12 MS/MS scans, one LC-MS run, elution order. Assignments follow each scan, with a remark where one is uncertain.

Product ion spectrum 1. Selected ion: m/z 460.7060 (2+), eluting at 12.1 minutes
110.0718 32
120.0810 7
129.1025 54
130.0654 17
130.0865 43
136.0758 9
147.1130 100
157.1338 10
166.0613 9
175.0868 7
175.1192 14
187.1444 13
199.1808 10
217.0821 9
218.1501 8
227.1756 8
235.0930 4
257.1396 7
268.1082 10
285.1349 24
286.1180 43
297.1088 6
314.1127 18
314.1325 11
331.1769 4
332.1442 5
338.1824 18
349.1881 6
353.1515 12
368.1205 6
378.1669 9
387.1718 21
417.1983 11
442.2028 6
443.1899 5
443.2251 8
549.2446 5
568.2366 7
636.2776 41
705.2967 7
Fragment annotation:
- y1 +R, 175.12
- y4 +MNQ(+0.98), 549.24
- y5 +S, 636.28
- y6^2+ +H, 387.17
- b2 +FH, 285.13
- y6-H2O^2+, 378.17
- a2, 257.14
- Imm-H, 110.07
- Imm-F, 120.08
Plausible peptides:
1) FHSMNQ(+0.98)R (0.90)
2) FHSMN(+0.98)QR (0.05)
Positional isomers that this scan does not fully resolve.

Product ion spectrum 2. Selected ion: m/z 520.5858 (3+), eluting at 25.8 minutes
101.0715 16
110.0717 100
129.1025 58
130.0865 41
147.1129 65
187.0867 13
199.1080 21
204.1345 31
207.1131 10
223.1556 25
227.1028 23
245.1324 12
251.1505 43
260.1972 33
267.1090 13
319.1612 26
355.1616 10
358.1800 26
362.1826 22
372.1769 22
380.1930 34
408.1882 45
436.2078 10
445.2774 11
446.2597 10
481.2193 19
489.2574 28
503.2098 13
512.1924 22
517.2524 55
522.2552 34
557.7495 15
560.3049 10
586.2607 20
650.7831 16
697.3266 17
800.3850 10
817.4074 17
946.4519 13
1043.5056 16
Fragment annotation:
- y1 +K, 147.11
- y2 +L, 260.20
- y4 +GQ, 445.28
- y5 +D, 560.30
- y7 +QQ(+0.98), 817.41
- y8 +E, 946.45
- y9 +P, 1043.51
- y9^2+, 522.26
- b2 +HL, 251.15
- b3 +E, 380.19
- b4 +H, 517.25
- b6^2+ +PE, 372.18
- b7^2+ +Q, 436.21
- b11^2+, 650.78
- y1-H2O, 129.10
- y1-NH3, 130.09
- y7-NH3, 800.39
- b3-H2O, 362.18
- a2, 223.16
- a4, 489.26
- PE-CO internal, 199.11
- PE internal, 227.10
- EH internal, 267.11
- PEQ internal, 355.16
- Imm-Q, 101.07
- Imm-H, 110.07
Plausible peptides:
1) HLEHPEQQ(+0.98)DGQLK (0.55)
2) HLEHPEQQDGQ(+0.98)LK (0.40)
Positional isomers that this scan does not fully resolve.

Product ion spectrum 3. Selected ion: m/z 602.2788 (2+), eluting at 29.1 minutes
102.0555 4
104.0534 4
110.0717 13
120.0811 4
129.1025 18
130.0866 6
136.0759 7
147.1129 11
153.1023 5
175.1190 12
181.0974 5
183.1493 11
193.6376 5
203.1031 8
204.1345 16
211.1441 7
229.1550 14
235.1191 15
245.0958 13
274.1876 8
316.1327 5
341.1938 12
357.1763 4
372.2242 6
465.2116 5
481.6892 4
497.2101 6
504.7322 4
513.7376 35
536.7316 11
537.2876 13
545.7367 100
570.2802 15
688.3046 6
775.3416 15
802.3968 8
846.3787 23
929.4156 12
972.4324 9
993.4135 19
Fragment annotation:
- y1 +K, 147.11
- y2 +G, 204.13
- y3 +H, 341.19
- y6 +SME, 688.30
- y7 +S, 775.34
- y8 +A, 846.38
- y9 +M(+15.99), 993.41
- y9^2+, 497.21
- y10^2+ +P, 545.74
- b2 +LP, 211.14
- y1-H2O, 129.10
- y1-NH3, 130.09
- y9-CH4SO, 929.42
- y9-CH4SO^2+, 465.21
- y10-CH4SO^2+, 513.74
- y10-H2O^2+, 536.73
- a2, 183.15
- parent-CH4SO^2+, 570.28
- PM(+15.99) internal, 245.10
- PM(+15.99)A internal, 316.13
- Imm-E, 102.06
- Imm-M, 104.05
- Imm-H, 110.07
Plausible peptides:
1) LPM(+15.99)ASSMEHGK (0.99)

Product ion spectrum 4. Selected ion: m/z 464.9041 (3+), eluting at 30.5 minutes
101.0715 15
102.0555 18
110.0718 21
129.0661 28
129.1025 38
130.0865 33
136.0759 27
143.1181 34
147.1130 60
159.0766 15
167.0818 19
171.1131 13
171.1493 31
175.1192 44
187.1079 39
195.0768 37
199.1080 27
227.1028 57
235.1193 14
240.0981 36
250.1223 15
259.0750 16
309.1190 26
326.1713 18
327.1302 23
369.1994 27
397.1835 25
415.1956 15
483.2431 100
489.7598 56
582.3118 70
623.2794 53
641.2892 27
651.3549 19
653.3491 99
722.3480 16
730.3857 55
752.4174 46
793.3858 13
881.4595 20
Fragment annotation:
- y1 +R, 175.12
- y3 +GH, 369.20
- y4 +N, 483.24
- y5 +V, 582.31
- y6 +A, 653.35
- y7 +V, 752.42
- y8 +Q(+0.98), 881.46
- y9^2+ +P, 489.76
- b4, 415.20
- b6 +PQ(+0.98), 641.29
- b2-NH3, 240.10
- b3-NH3, 327.13
- b4-H2O, 397.18
- b6-H2O, 623.28
- b7-H2O, 722.35
- b8-H2O, 793.39
- a1, 101.07
- VA-CO internal, 143.12
- SA internal, 159.08
- VA internal, 171.11
- PQ(+0.98)-CO internal, 199.11
- PQ(+0.98) internal, 227.10
- PQ(+0.98)V internal, 326.17
- Imm-H, 110.07
Plausible peptides:
1) QQSAPQ(+0.98)VAVNGHR (0.99)

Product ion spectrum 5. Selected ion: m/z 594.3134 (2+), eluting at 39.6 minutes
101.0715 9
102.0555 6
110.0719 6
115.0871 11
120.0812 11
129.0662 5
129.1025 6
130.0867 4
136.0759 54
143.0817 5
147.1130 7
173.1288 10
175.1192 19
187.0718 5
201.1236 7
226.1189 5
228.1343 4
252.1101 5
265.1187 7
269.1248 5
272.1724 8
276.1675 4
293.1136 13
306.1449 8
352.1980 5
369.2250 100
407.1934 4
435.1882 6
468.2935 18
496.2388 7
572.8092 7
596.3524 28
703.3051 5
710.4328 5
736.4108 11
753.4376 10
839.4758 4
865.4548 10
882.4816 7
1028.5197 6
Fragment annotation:
- y1 +R, 175.12
- y2 +P, 272.17
- y3 +P, 369.23
- y4 +V, 468.29
- y6 +RQ(+0.98), 753.44
- y7 +E, 882.48
- b2 +AA, 143.08
- b3 +Y, 306.14
- b4 +E, 435.19
- y3-NH3, 352.20
- y6-NH3, 736.41
- y7-NH3, 865.45
- y8-NH3, 1028.52
- b6-NH3, 703.31
- a2, 115.09
- a4, 407.19
- YE-CO internal, 265.12
- YE internal, 293.11
- Imm-E, 102.06
- Imm-Y, 136.08
Plausible peptides:
1) AAYERQ(+0.98)VPPR (0.65)
2) AAYER(+0.98)QVPPR (0.35)
Positional isomers that this scan does not fully resolve.

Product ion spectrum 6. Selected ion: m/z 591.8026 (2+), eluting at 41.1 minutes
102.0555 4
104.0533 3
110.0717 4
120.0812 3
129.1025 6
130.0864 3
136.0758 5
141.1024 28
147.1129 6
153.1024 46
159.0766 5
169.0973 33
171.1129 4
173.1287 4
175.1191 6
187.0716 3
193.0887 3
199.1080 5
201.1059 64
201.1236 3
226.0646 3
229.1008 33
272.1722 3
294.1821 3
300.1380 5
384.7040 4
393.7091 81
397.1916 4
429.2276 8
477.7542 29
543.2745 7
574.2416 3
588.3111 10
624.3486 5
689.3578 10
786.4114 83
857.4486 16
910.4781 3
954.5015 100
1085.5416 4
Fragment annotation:
- y1 +R, 175.12
- y2 +P, 272.17
- y5 +SQT, 588.31
- y6 +T, 689.36
- y7 +P, 786.41
- y7^2+, 393.71
- y8 +A, 857.45
- y8^2+, 429.23
- y9 +P, 954.50
- y9^2+, 477.75
- y10 +M, 1085.54
- y10^2+, 543.27
- b2 +PM, 229.10
- b4 +PA, 397.19
- y7-H2O^2+, 384.70
- a2, 201.11
- PA-CO internal, 141.10
- PA internal, 169.10
- PT-CO internal, 171.11
- PT internal, 199.11
- MPA internal, 300.14
- Imm-M, 104.05
Plausible peptides:
1) PMPAPTSQTPR (0.99)

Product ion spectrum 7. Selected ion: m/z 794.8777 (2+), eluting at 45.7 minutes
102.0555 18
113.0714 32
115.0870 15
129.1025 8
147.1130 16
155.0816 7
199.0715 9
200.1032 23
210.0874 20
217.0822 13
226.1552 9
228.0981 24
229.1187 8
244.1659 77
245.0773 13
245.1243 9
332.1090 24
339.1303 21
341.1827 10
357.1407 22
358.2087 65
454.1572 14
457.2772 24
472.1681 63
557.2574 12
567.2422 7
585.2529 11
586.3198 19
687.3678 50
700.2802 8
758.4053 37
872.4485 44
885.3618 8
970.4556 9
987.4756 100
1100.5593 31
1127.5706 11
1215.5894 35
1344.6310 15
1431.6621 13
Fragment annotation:
- y1 +K, 147.11
- y2 +P, 244.17
- y3 +N, 358.21
- y4 +V, 457.28
- y5 +E, 586.32
- y6 +T, 687.37
- y7 +A, 758.41
- y8 +N, 872.45
- y9 +D, 987.48
- y10 +L, 1100.56
- y11 +D, 1215.59
- y12 +E, 1344.63
- y13 +S, 1431.66
- b2 +R(+0.98)S, 245.12
- y1-H2O, 129.10
- y2-H2O, 226.16
- y3-NH3, 341.18
- y9-NH3, 970.46
- b2-NH3, 228.10
- b3-NH3, 357.14
- b4-NH3, 472.17
- b5-NH3, 585.25
- b6-NH3, 700.28
- b8-NH3, 885.36
- SE-H2O internal, 199.07
- SE internal, 217.08
- DL internal, 229.12
- ED internal, 245.08
- SED internal, 332.11
- Imm-E, 102.06
Plausible peptides:
1) R(+0.98)SEDLDNATEVNPK (0.99)

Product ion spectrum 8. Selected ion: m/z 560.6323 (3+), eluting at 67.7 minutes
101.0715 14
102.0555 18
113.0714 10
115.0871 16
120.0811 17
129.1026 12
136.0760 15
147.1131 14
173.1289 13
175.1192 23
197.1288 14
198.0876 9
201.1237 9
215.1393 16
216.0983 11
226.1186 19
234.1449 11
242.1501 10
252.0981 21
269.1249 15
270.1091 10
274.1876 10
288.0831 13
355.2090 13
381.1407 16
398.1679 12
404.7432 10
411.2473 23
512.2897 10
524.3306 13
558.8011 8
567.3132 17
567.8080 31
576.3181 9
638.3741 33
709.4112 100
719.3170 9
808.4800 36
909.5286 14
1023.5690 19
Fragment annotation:
- y1 +R, 175.12
- y2 +V, 274.19
- y3 +H, 411.25
- y4 +L, 524.33
- y5 +N, 638.37
- y6 +A, 709.41
- y6^2+, 355.21
- y7 +V, 808.48
- y7^2+, 404.74
- y8 +T, 909.53
- y9 +N, 1023.57
- y9^2+, 512.29
- y10^2+ +Q, 576.32
- y10-H2O^2+, 567.31
- y10-NH3^2+, 567.81
- b2-H2O, 269.12
- b2-NH3, 270.11
- b3-H2O, 398.17
- a1, 102.06
- TV-CO internal, 173.13
- NT-H2O internal, 198.09
- TV internal, 201.12
- NT internal, 216.10
- LQ internal, 242.15
- Imm-Q, 101.07
Plausible peptides:
1) ER(+0.98)ELQNTVANLHVR (0.95)

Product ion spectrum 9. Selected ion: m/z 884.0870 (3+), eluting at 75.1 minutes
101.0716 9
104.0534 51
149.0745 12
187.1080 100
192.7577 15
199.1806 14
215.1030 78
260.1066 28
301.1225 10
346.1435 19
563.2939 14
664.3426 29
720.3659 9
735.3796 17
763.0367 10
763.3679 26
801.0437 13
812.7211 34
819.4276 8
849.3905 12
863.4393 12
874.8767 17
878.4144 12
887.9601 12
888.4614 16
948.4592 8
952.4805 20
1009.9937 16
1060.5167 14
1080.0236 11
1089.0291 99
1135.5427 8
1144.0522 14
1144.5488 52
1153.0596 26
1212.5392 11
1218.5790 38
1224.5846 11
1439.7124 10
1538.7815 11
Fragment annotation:
- y12, 1439.71
- y12^2+, 720.37
- y13 +V, 1538.78
- y14^2+ +V, 819.43
- y15^2+ +H, 887.96
- y16^2+ +E, 952.48
- y17^2+ +D, 1009.99
- y18^2+ +T, 1060.52
- y19^2+ +G, 1089.03
- y20^2+ +Q, 1153.06
- y21^2+ +M, 1218.58
- y21^3+, 812.72
- b2 +DV, 215.10
- b3 +M, 346.14
- y19-H2O^2+, 1080.02
- y20-H2O^2+, 1144.05
- y20-NH3^2+, 1144.55
- a2, 187.11
- parent-NH3^3+, 878.41
- MQ internal, 260.11
- Imm-Q, 101.07
- Imm-M, 104.05
- y15^2+ isotope, 888.46
Plausible peptides:
1) DVMQGTDEHVVC(+57.02)KVQHPN(+0.98)GNKEK (0.55)
2) DVMQGTDEHVVC(+57.02)KVQ(+0.98)HPNGNKEK (0.20)
3) DVMQGTDEHVVC(+57.02)KVQHPNGN(+0.98)KEK (0.15)
Positional isomers that this scan does not fully resolve.

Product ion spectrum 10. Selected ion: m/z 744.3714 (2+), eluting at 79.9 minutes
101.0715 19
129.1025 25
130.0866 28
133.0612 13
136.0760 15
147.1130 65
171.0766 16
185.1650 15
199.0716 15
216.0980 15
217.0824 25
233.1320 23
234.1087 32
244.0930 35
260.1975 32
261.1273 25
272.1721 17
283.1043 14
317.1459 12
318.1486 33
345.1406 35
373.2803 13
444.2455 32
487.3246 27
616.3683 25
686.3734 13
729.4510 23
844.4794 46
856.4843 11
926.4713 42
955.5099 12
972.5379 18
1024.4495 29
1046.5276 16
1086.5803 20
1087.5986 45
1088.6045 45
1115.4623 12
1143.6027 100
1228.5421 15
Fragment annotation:
- y1 +K, 147.11
- y2 +I, 260.20
- y3 +L, 373.28
- y4 +N, 487.32
- y5 +E, 616.37
- y6 +L, 729.45
- y7 +D, 844.48
- y8 +Q, 972.54
- y9 +N, 1086.58
- y10 +G, 1143.60
- b2 +TN(+0.98), 217.08
- b3 +Q, 345.14
- b10, 1115.46
- b11 +L, 1228.54
- y1-H2O, 129.10
- y1-NH3, 130.09
- y8-NH3, 955.51
- b2-H2O, 199.07
- a3, 317.15
- N(+0.98)Q-CO internal, 216.10
- N(+0.98)Q internal, 244.09
- Imm-Q, 101.07
Plausible peptides:
1) TN(+0.98)QGNQDLENLIK (0.70)
2) TNQ(+0.98)GNQDLENLIK (0.30)
Positional isomers that this scan does not fully resolve.

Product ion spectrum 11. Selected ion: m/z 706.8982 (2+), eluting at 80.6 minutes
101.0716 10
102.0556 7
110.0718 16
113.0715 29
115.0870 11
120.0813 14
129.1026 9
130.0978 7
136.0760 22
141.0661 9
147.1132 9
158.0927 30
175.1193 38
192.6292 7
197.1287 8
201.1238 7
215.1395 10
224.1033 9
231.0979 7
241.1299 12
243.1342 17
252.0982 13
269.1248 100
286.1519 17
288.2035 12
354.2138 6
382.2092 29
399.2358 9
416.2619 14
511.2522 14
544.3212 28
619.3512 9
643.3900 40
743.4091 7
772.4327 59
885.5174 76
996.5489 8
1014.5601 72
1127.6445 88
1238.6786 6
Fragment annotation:
- y1 +R, 175.12
- y2 +L, 288.20
- y3 +Q, 416.26
- y4 +Q, 544.32
- y5 +V, 643.39
- y6 +E, 772.43
- y7 +L, 885.52
- y8 +E, 1014.56
- y9 +L, 1127.64
- b2 +R(+0.98)Q, 286.15
- b3 +L, 399.24
- b10, 1238.68
- y1-NH3, 158.09
- y8-H2O, 996.55
- y10-H2O^2+, 619.35
- b2-NH3, 269.12
- b3-NH3, 382.21
- b4-NH3, 511.25
- a1, 130.10
- LE-CO internal, 215.14
- LE internal, 243.13
- Imm-Q, 101.07
- Imm-E, 102.06
Plausible peptides:
1) R(+0.98)QLELEVQQLR (0.99)

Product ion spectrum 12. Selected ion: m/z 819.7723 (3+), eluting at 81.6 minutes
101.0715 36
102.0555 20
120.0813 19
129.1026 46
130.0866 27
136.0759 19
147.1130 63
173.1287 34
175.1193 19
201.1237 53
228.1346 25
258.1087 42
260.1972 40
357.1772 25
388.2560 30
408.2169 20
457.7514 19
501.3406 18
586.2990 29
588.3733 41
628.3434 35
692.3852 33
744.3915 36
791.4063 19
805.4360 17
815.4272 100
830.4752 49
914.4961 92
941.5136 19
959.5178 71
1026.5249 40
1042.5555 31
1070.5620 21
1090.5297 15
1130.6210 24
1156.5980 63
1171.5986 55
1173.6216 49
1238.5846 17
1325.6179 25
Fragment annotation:
- y1 +K, 147.11
- y2 +I, 260.20
- y3 +Q, 388.26
- y4 +L, 501.34
- y5 +S, 588.37
- y7 +NQ, 830.48
- y8 +E, 959.52
- y10 +GR(+0.98), 1173.62
- b7, 744.39
- b8 +A, 815.43
- b8^2+, 408.22
- b9 +V, 914.50
- b9^2+, 457.75
- b10 +Q, 1042.56
- b11 +E, 1171.60
- b11^2+, 586.30
- y1-H2O, 129.10
- y1-NH3, 130.09
- y8-H2O, 941.51
- y10-NH3, 1156.60
- b19-H2O^2+, 1026.52
- SL-CO internal, 173.13
- SL internal, 201.12
- VQ internal, 228.13
- QE internal, 258.11
- VQE internal, 357.18
- Imm-Q, 101.07
- Imm-E, 102.06
Plausible peptides:
1) KLDNTTAAVQELGR(+0.98)ENQSLQIK (0.99)

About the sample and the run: Derived from Homo sapiens. Protease for the digest: trypsin. Spectra were acquired by HCD fragmentation.